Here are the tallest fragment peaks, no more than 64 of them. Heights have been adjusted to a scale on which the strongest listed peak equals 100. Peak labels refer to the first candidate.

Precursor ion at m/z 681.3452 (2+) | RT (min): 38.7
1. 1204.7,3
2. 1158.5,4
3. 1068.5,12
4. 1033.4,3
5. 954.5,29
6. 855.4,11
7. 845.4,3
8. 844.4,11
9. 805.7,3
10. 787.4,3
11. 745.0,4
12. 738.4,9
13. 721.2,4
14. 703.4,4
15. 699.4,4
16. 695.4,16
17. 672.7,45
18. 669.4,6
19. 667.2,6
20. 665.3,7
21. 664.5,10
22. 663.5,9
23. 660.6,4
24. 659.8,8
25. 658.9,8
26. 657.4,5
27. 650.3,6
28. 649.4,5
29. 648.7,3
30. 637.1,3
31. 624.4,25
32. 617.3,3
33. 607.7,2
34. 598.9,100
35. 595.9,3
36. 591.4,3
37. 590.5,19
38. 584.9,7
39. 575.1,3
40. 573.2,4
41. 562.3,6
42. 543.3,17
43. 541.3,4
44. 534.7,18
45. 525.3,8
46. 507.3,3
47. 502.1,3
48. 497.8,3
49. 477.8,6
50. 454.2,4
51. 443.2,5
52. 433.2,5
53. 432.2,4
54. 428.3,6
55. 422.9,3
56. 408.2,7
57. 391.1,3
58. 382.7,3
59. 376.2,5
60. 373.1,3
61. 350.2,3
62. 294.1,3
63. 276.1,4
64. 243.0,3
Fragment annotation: 294.1 (y2), 408.2 (y3), 667.2 (y5), 738.4 (y6), 454.2 (b2), 525.3 (b3), 624.4 (b4), 695.4 (b5), 855.4 (b6), 954.5 (b7), 1068.5 (b8), 534.7 (b8(2+)), 598.9 (b9(2+)), 276.1 (y2-H2O), 391.1 (y3-NH3), 650.3 (y5-NH3), 672.7 (precursor-H2O(2+))
Best match: [TMT6plex]-SHAVAC[Carbamidomethyl]VNQF (very strong, 99%)
Calculated monoisotopic mass: 1360.6761 Da; Precursor error: -0.2 ppm; Explained intensity: 57%; Bond coverage: 8 of 9; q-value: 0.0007; Source protein: Transportin-1 (TNPO1, Q92973); Residues: 200-209; Species: Homo sapiens; Observed mass: 1360.676 Da; Residues whose order the peaks leave open: S1-H2

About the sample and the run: Taxon: Homo sapiens. The sample: run type: fraction series; strain: Jurkat; material: cells; health: T-cell acute lymphoblastic leukemia cell line; time: 4 hours; tmt channels: vehicle (DMSO) x3, ALV1 1 µM, ALV2 1 µM; fraction: 6. Peptides were produced with trypsin as the protease. The instrument was Orbitrap Fusion Lumos, and the fragmentation method was CID. Fragment masses are of low resolution, good to about 0.5 m/z.